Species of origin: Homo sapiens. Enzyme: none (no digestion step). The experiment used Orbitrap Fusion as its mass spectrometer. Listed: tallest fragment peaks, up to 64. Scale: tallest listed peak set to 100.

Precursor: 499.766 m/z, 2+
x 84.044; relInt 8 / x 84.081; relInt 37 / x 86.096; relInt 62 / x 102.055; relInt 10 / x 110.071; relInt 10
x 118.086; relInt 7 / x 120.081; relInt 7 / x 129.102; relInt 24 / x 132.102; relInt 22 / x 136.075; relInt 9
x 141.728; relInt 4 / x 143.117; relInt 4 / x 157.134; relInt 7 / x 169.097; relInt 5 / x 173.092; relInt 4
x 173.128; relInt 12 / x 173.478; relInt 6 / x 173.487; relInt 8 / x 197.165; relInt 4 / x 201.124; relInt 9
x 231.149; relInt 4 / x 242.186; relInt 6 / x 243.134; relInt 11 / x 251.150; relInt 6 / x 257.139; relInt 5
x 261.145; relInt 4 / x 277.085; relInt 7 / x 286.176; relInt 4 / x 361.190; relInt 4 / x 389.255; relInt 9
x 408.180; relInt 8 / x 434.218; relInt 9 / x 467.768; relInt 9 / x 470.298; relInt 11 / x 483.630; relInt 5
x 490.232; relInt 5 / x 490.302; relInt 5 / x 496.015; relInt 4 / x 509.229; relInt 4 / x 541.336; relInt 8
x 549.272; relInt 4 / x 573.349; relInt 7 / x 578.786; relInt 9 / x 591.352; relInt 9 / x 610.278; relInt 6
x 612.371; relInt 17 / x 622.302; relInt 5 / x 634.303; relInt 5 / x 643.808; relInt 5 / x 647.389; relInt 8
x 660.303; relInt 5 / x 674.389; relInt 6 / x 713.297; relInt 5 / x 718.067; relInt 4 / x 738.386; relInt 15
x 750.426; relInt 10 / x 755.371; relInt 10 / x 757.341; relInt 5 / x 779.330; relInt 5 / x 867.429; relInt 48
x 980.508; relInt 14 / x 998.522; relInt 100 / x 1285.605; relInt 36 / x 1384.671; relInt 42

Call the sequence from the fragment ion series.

Precursor: m/z 499.766; charge: 2+; neutral mass: 997.517 Da.

The y ions, taken from the C-terminus, build up from water plus a proton (19.018):
y1 132.102: +113.084 = L/I
y2 261.145: +129.043 = E
y3 408.180: +147.035 = M(+15.99)
y4 509.229: +101.049 = T
y5 610.278: +101.049 = T
y6 757.341: +147.063 = F
MH+ - last y ion: 241.18 = tentatively K + L/I, order unknown

b series, reading in from the N-terminus, initial value a proton (1.007):
b2 242.186: +241.179 = tentatively K + L/I, order unknown
b3 389.255: +147.069 = F
b4 490.302: +101.047 = T
b5 591.352: +101.050 = T
b6 738.386: +147.034 = M(+15.99)
b7 867.429: +129.043 = E
Interval from the last b ion to the full peptide (MH+ less H2O): 113.09 = L/I

That gives [241.179 Da]FTTM(+15.99)EL; these steps do not settle the rest. L = Leu or Ile.

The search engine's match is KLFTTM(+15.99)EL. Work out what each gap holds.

Gap 241.179 -> KL (241.179)
The whole peptide comes to 997.515 Da, against 997.517 measured.

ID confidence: 99%
Assigned peaks: 132.102 = y1 | 261.145 = y2 | 408.180 = y3 | 509.229 = y4 | 610.278 = y5 | 757.341 = y6 | 242.186 = b2 | 389.255 = b3 | 490.302 = b4 | 591.352 = b5 | 738.386 = b6 | 867.429 = b7 | 434.218 = b7²⁺ | 243.134 = y2-H2O | 674.389 = b6-CH4SO | 467.768 = precursor-CH4SO²⁺ | 998.522 = precursor | 84.044 = imm E-H2O | 84.081 = imm K-NH3 | 86.096 = imm L/I | 102.055 = imm E | 120.081 = imm F